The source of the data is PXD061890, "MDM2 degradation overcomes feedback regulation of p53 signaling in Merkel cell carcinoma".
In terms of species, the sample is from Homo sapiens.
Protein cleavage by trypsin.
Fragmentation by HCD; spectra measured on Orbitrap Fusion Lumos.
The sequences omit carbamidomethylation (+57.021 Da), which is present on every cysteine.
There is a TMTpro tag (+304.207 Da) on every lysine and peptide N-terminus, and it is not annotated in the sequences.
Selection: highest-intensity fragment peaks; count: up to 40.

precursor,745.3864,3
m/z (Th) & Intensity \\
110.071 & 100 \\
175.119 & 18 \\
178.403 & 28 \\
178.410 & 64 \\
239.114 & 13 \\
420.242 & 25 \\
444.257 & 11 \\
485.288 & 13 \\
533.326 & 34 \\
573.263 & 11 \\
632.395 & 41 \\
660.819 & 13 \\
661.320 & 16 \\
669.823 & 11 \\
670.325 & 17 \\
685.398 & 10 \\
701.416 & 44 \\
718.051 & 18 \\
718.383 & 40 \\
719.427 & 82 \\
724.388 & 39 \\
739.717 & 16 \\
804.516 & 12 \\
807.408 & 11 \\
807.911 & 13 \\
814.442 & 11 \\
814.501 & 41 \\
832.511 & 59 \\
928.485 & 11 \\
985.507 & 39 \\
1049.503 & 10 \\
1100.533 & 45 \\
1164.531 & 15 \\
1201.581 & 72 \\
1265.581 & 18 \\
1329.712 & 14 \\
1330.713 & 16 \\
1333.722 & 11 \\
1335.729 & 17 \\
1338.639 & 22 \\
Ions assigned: y1 at 175.119 | y9 at 1049.503 | y10 at 1164.531 | y11 at 1265.581 | b1 at 420.242 | b2 at 533.326 | b3 at 632.395 | b4 at 719.427 | b5 at 832.511 | b6++ at 485.288 | b12++ at 807.408 | y4-CH4SO at 444.257 | y6-CH4SO at 685.398 | y7-CH4SO at 814.442 | y8-CH4SO at 928.485 | y9-CH4SO at 985.507 | y10-CH4SO at 1100.533 | y11-CH4SO at 1201.581 | y12-CH4SO at 1338.639 | b4-H2O at 701.416 | b5-H2O at 814.501 | a5 at 804.516 | precursor-NH3+++ at 739.717 | int. HT at 239.114 | Imm-H at 110.071 | b12++ 13C at 807.911
Match: DLVSIHTDGNEQLSVM[Oxidation]R (confident)
Formula: C87[13C]7H157N25[15N]2O33S
Calculated monoisotopic mass: 2233.1333 Da
Precursor error: +1.8 ppm
Matched intensity: 71%
Backbone bonds with an ion: 10 of 16
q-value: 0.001
Precursor neutral mass: 2233.137 Da
Order not shown by the fragments: G9-Q12, L13-M16